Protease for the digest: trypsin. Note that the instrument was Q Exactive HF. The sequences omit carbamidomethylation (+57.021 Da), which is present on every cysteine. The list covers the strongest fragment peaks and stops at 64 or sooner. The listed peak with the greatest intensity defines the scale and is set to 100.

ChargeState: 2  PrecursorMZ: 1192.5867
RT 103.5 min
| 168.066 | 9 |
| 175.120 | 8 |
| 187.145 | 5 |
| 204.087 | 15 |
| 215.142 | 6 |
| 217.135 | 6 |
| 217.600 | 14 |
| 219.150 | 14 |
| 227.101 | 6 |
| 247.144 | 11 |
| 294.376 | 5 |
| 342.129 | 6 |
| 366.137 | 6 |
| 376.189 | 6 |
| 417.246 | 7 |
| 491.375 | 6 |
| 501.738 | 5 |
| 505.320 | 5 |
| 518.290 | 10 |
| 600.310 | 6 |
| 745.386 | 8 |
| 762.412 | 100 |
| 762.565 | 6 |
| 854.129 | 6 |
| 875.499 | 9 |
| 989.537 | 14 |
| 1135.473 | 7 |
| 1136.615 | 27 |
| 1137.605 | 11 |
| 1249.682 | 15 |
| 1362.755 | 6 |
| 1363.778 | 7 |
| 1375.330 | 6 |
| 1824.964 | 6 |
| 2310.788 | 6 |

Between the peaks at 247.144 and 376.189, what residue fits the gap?
gap=129.045; residue=glutamate (E); residue mass=129.043

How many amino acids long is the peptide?
21 amino acid residues.

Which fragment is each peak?
417.25 y4
518.29 y5 +T
762.41 y7 +PF
875.50 y8 +I
989.54 y9 +N
1136.62 y10 +F
1249.68 y11 +L
1362.76 y12 +L
247.14 b2 +FV
376.19 b3 +E
1135.47 b10
745.39 y7-NH3
219.15 a2

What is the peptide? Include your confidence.
- FVESDADEELLFNIPFTGNVK, probability 99%

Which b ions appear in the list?
b2, b3 and b10.